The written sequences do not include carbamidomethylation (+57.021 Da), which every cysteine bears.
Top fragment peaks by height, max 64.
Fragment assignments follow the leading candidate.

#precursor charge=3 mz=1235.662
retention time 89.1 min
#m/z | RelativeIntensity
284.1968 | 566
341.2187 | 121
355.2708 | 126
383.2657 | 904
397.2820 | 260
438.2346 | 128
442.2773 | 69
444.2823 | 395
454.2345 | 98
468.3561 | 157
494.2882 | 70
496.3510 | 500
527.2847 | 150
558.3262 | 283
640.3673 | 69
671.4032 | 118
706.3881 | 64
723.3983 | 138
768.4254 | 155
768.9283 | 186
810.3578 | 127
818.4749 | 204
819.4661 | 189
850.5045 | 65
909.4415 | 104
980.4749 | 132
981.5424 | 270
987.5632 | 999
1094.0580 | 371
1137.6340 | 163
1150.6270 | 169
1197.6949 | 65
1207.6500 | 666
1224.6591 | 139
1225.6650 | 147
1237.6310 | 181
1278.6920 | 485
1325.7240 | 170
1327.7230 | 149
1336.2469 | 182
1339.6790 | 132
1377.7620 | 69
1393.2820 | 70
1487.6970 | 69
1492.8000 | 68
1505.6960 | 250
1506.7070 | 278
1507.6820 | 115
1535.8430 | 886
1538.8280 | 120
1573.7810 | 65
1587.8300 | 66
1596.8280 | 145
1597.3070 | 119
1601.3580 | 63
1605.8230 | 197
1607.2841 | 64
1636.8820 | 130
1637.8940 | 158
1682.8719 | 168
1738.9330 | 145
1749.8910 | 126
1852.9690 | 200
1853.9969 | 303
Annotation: 444.2823 is y4, 558.3262 is y5, 671.4032 is y6, 818.4749 is y7, 981.5424 is y8, 1137.6340 is y10, 1224.6591 is y11, 1325.7240 is y12, 1535.8430 is y14, 768.4254 is y14^2, 1636.8820 is y15, 1852.9690 is y17, 284.1968 is b3, 383.2657 is b4, 496.3510 is b5, 850.5045 is b9, 1207.6500 is y11-NH3, 1596.8280 is y31-NH3^2, 355.2708 is a4, 468.3561 is a5, 768.9283 is y14^2+i, 1225.6650 is y11+i, 1637.8940 is y15+i
Candidate: ALVVIPAGEVGVIETM[Oxidation]GTVDTTPLTSGVYFLNPLSK (0.90)
Modified residues: oxidation on M16
Share of listed intensity explained: 50%
Cleavages seen: 15 of 35
From protein: Slr1768 protein (slr1768, P73049)
Protein positions: 55-90
Species: Synechocystis sp.
Stretches of unproven order: A1-V3, P6-E9, V10-V19, D20-T21, P23-L24, G27-V28, P33-K36

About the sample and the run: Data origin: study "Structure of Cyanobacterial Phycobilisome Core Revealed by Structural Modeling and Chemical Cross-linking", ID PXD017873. Species of origin: Synechocystis sp. PCC 6803 substr. GT-S. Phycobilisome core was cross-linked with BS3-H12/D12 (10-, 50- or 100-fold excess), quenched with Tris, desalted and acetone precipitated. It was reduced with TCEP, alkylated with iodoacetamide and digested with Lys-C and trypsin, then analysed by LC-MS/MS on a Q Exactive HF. Conditions of this sample: treatment: BS3 chemical cross-linking. For digestion, trypsin was used. Instrument: Q Exactive HF.